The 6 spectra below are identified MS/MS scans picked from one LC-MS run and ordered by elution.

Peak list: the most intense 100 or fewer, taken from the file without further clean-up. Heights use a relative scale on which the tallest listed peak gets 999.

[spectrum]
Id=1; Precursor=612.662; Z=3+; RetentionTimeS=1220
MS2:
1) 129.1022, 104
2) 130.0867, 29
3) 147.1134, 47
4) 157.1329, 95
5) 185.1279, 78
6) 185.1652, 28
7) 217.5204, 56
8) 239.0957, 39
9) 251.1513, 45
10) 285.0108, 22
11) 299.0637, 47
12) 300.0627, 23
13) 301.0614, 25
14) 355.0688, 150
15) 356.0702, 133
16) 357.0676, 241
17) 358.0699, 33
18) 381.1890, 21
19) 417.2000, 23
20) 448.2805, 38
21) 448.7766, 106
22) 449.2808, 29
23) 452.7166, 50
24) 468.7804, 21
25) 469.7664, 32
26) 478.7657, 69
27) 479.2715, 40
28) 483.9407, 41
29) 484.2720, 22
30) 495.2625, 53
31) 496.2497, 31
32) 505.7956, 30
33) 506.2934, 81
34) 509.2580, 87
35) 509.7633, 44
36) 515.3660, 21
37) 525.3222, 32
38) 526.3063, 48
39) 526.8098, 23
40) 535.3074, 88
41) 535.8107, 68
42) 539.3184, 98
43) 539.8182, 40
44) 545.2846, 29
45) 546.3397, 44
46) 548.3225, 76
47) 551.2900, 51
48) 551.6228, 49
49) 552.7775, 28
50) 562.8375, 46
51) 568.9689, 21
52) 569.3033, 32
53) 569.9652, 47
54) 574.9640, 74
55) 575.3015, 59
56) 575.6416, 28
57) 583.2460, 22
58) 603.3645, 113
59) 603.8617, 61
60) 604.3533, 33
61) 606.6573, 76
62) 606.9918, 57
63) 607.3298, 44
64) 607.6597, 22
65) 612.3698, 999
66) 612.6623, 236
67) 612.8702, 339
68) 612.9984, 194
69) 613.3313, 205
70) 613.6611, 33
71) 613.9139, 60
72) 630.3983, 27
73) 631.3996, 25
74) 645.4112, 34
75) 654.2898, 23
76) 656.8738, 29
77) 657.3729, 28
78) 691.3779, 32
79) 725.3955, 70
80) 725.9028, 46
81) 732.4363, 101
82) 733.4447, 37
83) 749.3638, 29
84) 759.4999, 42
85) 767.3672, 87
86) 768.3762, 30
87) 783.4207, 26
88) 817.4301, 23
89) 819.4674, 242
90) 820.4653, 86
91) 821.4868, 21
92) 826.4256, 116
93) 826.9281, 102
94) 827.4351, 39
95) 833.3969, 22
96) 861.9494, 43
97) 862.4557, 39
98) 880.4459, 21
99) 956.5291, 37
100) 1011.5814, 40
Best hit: LASDHKDIHSSVSRVGK [high]
Bonds covered: 11 of 16 | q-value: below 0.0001 | Precursor neutral mass: 1834.964 Da
Fragment matches: [(129.1022, "y1-H2O"), (130.0867, "y1-NH3"), (147.1134, "y1"), (157.1329, "a2"), (185.1279, "b2"), (251.1513, "IH internal"), (381.1890, "DHK internal"), (469.7664, "y9-H2O++"), (478.7657, "y9++"), (479.2715, "y9++ isotope"), (509.2580, "b9++"), (509.7633, "b9++ isotope"), (526.3063, "y10-H2O++"), (526.8098, "y10-H2O++ isotope"), (535.3074, "y10++"), (535.8107, "y10++ isotope"), (546.3397, "y5"), (551.2900, "y15+++"), (551.6228, "y15+++ isotope"), (552.7775, "b10++"), (574.9640, "y16+++"), (575.3015, "y16+++ isotope"), (606.6573, "precursor-H2O+++"), (606.9918, "precursor-H2O+++ isotope"), (607.3298, "precursor-H2O+++ 2nd isotope"), (607.6597, "precursor-H2O+++ 3rd isotope"), (612.6623, "precursor+++"), (612.9984, "precursor+++ isotope"), (613.3313, "precursor+++ 2nd isotope"), (613.6611, "precursor+++ 3rd isotope"), (645.4112, "y6"), (656.8738, "y12++"), (657.3729, "y12++ isotope"), (725.3955, "y13++"), (725.9028, "y13++ isotope"), (732.4363, "y7"), (733.4447, "y7 isotope"), (749.3638, "b7-H2O"), (767.3672, "b7"), (768.3762, "b7 isotope"), (817.4301, "y15-H2O++"), (819.4674, "y8"), (820.4653, "y8 isotope"), (826.4256, "y15++"), (826.9281, "y15++ isotope"), (827.4351, "y15++ 2nd isotope"), (861.9494, "y16++"), (862.4557, "y16++ isotope"), (880.4459, "b8"), (956.5291, "y9")]

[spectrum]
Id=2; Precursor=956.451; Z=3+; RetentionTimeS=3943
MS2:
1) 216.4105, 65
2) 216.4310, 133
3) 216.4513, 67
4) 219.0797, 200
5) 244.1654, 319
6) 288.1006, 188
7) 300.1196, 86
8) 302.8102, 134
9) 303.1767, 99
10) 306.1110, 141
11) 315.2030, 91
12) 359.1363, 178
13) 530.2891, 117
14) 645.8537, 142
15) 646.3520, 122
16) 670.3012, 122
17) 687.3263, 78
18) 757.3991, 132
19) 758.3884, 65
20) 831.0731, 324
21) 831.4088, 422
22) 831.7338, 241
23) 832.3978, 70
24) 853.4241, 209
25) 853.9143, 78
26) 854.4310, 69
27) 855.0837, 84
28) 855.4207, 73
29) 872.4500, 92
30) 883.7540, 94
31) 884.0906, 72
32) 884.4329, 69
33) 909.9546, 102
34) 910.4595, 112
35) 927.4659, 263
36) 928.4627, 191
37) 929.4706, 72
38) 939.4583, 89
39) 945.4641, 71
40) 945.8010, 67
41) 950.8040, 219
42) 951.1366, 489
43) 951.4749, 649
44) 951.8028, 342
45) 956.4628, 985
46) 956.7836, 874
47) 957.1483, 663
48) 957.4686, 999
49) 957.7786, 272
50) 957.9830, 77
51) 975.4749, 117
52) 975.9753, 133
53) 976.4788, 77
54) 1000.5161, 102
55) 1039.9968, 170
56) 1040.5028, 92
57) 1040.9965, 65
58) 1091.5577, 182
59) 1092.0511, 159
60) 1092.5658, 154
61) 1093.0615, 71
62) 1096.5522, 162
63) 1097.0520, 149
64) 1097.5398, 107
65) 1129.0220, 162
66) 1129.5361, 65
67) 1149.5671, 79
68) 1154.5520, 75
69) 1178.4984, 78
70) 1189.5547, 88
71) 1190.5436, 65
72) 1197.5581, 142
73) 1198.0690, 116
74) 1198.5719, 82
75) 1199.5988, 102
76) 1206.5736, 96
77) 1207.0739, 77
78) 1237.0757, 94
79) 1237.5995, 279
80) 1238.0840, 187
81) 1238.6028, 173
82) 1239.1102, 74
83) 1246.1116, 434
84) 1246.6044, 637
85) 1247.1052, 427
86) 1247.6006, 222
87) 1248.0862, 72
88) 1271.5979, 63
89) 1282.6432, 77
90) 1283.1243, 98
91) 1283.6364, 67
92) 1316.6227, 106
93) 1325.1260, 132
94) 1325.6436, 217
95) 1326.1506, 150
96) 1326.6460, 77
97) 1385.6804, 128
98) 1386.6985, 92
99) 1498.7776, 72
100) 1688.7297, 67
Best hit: SMSAPSDLEMIGNEDLEFTRANQRR [fairly high]
Bonds covered: 10 of 24 | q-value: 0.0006 | Precursor neutral mass: 2866.331 Da
Fragment matches: [(219.0797, "b2"), (288.1006, "b3-H2O"), (300.1196, "PSD internal"), (306.1110, "b3"), (359.1363, "b4-H2O"), (645.8537, "y10++"), (646.3520, "y10++ isotope"), (853.4241, "y14++"), (883.7540, "y23+++"), (884.0906, "y23+++ isotope"), (884.4329, "y23+++ 2nd isotope"), (909.9546, "y15++"), (910.4595, "y15++ isotope"), (975.4749, "y16++"), (975.9753, "y16++ isotope"), (976.4788, "y16++ 2nd isotope"), (1039.9968, "y17++"), (1040.5028, "y17++ isotope"), (1040.9965, "y17++ 2nd isotope"), (1096.5522, "y18++"), (1097.0520, "y18++ isotope"), (1197.5581, "y20++"), (1198.0690, "y20++ isotope"), (1198.5719, "y20++ 2nd isotope"), (1237.0757, "y21-H2O++"), (1237.5995, "y21-NH3++"), (1246.1116, "y21++"), (1246.6044, "y21++ isotope"), (1247.1052, "y21++ 2nd isotope"), (1247.6006, "y21++ 3rd isotope"), (1316.6227, "y23-NH3++"), (1325.1260, "y23++")]

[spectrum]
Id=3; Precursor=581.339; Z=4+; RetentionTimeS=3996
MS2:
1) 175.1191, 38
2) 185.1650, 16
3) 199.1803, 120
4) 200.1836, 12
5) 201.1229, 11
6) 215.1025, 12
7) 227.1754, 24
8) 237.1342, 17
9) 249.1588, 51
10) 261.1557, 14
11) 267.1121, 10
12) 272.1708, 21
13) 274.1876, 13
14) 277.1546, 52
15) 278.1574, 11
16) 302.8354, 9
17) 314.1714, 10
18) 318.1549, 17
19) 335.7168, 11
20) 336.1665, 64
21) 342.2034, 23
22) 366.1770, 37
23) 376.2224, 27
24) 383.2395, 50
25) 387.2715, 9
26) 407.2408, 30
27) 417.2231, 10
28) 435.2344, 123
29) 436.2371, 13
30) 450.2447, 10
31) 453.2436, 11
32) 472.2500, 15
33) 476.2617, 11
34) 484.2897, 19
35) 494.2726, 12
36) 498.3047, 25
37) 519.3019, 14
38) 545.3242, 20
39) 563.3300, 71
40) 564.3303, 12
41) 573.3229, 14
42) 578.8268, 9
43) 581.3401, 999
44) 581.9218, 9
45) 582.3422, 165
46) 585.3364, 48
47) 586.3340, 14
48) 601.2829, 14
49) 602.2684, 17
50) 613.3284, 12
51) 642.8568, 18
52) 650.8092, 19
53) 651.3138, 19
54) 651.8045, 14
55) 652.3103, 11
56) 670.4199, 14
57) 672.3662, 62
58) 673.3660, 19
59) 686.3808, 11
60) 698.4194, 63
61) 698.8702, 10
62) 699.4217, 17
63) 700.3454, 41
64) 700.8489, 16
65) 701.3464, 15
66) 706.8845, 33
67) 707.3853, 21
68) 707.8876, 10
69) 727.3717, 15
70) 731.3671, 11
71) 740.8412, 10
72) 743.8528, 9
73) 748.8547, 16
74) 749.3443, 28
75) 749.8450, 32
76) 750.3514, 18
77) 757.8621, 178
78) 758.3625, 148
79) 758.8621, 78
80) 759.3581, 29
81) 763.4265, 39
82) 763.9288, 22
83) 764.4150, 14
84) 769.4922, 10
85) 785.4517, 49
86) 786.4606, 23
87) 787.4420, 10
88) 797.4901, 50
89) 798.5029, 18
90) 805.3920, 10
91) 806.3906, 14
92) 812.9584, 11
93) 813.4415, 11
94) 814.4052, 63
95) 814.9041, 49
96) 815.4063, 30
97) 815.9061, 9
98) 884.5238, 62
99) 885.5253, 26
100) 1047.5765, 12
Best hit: LRLDSIVIQQGRLVDQNLNK [fairly high]
Bonds covered: 9 of 19 | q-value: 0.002 | Precursor neutral mass: 2321.327 Da
Fragment matches: [(261.1557, "y2"), (498.3047, "b4"), (578.8268, "y10++"), (581.3401, "precursor++++"), (585.3364, "b5"), (642.8568, "y11++"), (698.4194, "b6"), (699.4217, "b6 isotope"), (706.8845, "y12++"), (707.3853, "y12++ isotope"), (707.8876, "y12++ 2nd isotope"), (731.3671, "y6"), (763.4265, "y13++"), (763.9288, "y13++ isotope"), (769.4922, "a7"), (797.4901, "b7"), (812.9584, "y14++")]

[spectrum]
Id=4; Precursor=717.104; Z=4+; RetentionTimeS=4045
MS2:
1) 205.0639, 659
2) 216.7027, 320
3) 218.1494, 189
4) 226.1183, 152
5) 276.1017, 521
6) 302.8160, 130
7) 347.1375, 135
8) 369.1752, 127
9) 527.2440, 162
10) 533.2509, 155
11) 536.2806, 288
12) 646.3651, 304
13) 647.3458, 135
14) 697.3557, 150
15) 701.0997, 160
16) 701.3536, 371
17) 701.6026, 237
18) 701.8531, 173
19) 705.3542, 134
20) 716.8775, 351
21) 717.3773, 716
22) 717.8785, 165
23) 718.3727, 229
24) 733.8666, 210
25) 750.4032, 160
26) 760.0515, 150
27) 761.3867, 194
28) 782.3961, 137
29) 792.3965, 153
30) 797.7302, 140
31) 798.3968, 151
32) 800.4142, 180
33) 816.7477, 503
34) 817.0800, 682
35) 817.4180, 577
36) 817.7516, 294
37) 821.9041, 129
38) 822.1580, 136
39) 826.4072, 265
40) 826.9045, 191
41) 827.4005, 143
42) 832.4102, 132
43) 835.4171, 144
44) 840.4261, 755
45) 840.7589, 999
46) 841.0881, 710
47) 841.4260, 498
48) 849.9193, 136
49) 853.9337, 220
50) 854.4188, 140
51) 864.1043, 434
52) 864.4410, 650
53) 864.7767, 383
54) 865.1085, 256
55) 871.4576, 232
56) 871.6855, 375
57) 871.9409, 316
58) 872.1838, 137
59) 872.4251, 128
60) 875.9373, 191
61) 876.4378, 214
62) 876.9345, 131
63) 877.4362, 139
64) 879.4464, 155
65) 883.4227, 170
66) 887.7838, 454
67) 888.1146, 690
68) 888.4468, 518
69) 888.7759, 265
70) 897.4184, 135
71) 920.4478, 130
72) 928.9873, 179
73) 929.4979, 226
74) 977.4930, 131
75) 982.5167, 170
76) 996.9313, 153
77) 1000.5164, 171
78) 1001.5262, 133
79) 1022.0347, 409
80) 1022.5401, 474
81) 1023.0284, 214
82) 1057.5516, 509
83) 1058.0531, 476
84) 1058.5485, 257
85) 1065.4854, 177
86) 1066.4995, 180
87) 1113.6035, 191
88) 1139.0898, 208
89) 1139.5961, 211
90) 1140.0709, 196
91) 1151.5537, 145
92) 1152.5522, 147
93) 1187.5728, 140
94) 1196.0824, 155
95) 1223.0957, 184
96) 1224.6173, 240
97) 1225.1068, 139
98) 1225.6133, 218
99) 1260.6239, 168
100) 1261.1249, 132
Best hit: GM(+15.99)AAAGNYAWVNRSSMTFLTRQAFAK [high]
Bonds covered: 11 of 25 | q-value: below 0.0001 | Precursor neutral mass: 2864.387 Da
Fragment matches: [(205.0639, "b2"), (218.1494, "y2"), (276.1017, "b3"), (347.1375, "b4"), (701.0997, "precursor-CH4SO++++"), (701.3536, "precursor-CH4SO++++ isotope"), (701.6026, "precursor-CH4SO++++ 2nd isotope"), (701.8531, "precursor-CH4SO++++ 3rd isotope"), (797.7302, "y20+++"), (816.7477, "y21+++"), (817.0800, "y21+++ isotope"), (817.4180, "y21+++ 2nd isotope"), (817.7516, "y21+++ 3rd isotope"), (840.4261, "y22+++"), (840.7589, "y22+++ isotope"), (841.0881, "y22+++ 2nd isotope"), (841.4260, "y22+++ 3rd isotope"), (864.1043, "y23+++"), (864.4410, "y23+++ isotope"), (864.7767, "y23+++ 2nd isotope"), (865.1085, "y23+++ 3rd isotope"), (883.4227, "b24+++"), (887.7838, "y24+++"), (888.1146, "y24+++ isotope"), (888.4468, "y24+++ 2nd isotope"), (888.7759, "y24+++ 3rd isotope"), (928.9873, "y16++"), (1022.0347, "y17++"), (1022.5401, "y17++ isotope"), (1057.5516, "y18++"), (1058.0531, "y18++ isotope"), (1058.5485, "y18++ 2nd isotope"), (1139.0898, "y19++"), (1139.5961, "y19++ isotope"), (1151.5537, "b21++"), (1224.6173, "y21++")]

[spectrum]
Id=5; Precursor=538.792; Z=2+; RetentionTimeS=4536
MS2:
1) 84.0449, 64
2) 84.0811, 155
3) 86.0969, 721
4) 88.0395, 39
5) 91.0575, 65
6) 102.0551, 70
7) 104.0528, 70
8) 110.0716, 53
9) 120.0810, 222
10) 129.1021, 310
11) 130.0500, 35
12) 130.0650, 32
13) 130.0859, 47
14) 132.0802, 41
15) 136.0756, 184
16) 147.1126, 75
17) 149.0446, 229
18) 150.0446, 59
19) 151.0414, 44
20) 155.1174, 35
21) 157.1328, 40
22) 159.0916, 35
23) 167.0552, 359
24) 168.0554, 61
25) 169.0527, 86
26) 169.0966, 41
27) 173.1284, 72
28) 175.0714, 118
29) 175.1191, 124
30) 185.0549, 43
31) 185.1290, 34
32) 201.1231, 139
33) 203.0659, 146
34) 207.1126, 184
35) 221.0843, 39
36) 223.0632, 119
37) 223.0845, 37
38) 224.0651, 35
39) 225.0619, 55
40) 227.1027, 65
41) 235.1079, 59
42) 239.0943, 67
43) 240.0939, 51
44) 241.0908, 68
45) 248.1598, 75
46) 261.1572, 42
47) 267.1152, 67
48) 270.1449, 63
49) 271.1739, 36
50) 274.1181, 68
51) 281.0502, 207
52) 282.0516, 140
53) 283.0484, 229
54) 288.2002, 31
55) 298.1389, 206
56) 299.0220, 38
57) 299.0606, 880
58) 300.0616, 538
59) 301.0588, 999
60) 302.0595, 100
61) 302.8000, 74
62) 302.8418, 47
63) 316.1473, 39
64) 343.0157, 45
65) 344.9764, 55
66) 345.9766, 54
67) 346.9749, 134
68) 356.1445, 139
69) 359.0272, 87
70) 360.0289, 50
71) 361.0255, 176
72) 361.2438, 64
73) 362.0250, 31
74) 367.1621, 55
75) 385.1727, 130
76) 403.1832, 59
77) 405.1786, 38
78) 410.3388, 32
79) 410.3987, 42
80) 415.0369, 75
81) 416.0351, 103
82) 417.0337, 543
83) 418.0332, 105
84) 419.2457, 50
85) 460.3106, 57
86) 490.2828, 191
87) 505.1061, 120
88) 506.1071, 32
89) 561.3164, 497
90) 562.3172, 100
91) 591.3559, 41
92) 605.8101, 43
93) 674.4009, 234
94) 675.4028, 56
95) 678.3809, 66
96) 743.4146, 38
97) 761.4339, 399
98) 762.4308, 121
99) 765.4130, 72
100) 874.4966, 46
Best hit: DSLSLAAMIR [high]
Bonds covered: 8 of 9 | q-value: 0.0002 | Precursor neutral mass: 1075.569 Da
Fragment matches: [(86.0969, "Imm-L/I"), (88.0395, "a1"), (104.0528, "Imm-M"), (175.0714, "a2"), (175.1191, "y1"), (185.0549, "b2-H2O"), (203.0659, "b2"), (271.1739, "y2-NH3"), (288.2002, "y2"), (298.1389, "b3-H2O"), (316.1473, "b3"), (385.1727, "b4-H2O"), (403.1832, "b4"), (419.2457, "y3"), (490.2828, "y4"), (561.3164, "y5"), (562.3172, "y5 isotope"), (674.4009, "y6"), (675.4028, "y6 isotope"), (743.4146, "y7-H2O"), (761.4339, "y7"), (762.4308, "y7 isotope")]
Likely co-fragmented peptide: SFYPEEVSSMVLTK/3 at m/z 539.60, with y1 147.1126, b2 235.1079, y2 248.1598, y3 361.2438, y4 460.3106, y5 591.3559, y6 678.3809, y7 765.4130

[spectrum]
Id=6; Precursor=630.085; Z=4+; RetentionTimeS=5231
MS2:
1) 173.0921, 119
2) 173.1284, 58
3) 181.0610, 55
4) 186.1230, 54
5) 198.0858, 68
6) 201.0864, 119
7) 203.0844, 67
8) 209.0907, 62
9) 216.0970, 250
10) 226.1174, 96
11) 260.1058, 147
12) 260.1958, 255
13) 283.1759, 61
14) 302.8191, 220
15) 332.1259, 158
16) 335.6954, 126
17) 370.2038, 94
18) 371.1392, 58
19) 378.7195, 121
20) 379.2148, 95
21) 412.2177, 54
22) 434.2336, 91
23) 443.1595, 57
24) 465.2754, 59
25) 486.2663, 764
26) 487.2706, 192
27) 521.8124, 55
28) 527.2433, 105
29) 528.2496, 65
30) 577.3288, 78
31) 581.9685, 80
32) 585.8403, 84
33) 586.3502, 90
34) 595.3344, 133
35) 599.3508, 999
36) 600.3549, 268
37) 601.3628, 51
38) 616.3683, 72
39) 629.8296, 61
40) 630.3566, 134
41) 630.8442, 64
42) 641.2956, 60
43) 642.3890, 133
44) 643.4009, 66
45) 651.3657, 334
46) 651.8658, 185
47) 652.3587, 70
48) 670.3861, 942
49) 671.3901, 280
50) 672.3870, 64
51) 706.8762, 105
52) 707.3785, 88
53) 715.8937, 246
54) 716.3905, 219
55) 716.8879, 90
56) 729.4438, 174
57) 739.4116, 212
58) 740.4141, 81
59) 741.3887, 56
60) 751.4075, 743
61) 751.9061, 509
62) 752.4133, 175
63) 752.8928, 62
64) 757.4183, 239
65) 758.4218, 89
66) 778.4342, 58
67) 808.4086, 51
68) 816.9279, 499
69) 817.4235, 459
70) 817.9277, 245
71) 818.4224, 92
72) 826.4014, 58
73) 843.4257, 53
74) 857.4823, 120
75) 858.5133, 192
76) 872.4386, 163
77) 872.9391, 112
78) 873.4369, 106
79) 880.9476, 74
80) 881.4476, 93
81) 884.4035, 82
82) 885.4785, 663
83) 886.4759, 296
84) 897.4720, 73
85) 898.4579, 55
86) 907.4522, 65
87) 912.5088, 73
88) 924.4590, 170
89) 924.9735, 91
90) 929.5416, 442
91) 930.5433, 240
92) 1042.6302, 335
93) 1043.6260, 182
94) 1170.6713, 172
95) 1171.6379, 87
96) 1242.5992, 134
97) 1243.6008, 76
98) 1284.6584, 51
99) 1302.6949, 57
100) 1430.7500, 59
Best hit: RLTDLASQMAEMQLAELRAEIK [high]
Bonds covered: 15 of 21 | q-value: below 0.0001 | Precursor neutral mass: 2516.311 Da
Fragment matches: [(173.0921, "AE-CO internal"), (186.1230, "b3++"), (198.0858, "SQ-H2O internal"), (201.0864, "AE internal"), (203.0844, "MA internal"), (216.0970, "SQ internal"), (260.1058, "QM internal"), (260.1958, "y2"), (332.1259, "MAE internal"), (335.6954, "b6++"), (370.2038, "b7-H2O++"), (379.2148, "b7++"), (434.2336, "b8-H2O++"), (465.2754, "y8++"), (486.2663, "b4"), (487.2706, "b4 isotope"), (521.8124, "y9++"), (577.3288, "y10-NH3++"), (585.8403, "y10++"), (599.3508, "b5"), (600.3549, "b5 isotope"), (601.3628, "b5 2nd isotope"), (616.3683, "y5"), (642.3890, "a6"), (651.3657, "y11++"), (651.8658, "y11++ isotope"), (670.3861, "b6"), (671.3901, "b6 isotope"), (706.8762, "y12-H2O++"), (707.3785, "y12-H2O++ isotope"), (715.8937, "y12++"), (716.3905, "y12++ isotope"), (716.8879, "y12++ 2nd isotope"), (739.4116, "b7-H2O"), (740.4141, "b7-H2O isotope"), (751.4075, "y13++"), (751.9061, "y13++ isotope"), (752.4133, "y13++ 2nd isotope"), (757.4183, "b7"), (758.4218, "b7 isotope"), (808.4086, "y14-NH3++"), (816.9279, "y14++"), (817.4235, "y14++ isotope"), (817.9277, "y14++ 2nd isotope"), (818.4224, "y14++ 3rd isotope"), (857.4823, "a8"), (858.5133, "y7"), (872.4386, "y15-NH3++"), (872.9391, "y15-NH3++ isotope"), (873.4369, "y15-NH3++ 2nd isotope"), (880.9476, "y15++"), (881.4476, "y15++ isotope"), (885.4785, "b8"), (886.4759, "b8 isotope"), (912.5088, "y8-NH3"), (924.4590, "y16++"), (929.5416, "y8"), (930.5433, "y8 isotope"), (1042.6302, "y9"), (1043.6260, "y9 isotope"), (1170.6713, "y10"), (1430.7500, "y12")]

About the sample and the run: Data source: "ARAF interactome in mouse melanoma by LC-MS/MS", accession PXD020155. The material is from Mus musculus. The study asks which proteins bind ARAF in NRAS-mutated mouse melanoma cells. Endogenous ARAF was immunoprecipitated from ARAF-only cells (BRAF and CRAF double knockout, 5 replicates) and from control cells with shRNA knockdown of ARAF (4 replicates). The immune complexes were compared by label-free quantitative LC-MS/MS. Sample conditions: strain: NRAS-mutated mouse melanoma cells; material: cultured melanoma cells; medium: HAM F-12 with 10% fetal bovine serum; extract: anti-ARAF immunoprecipitation, on-bead tryptic digest. Proteolysis: trypsin. Recorded with HCD fragmentation (instrument: Q Exactive HF-X).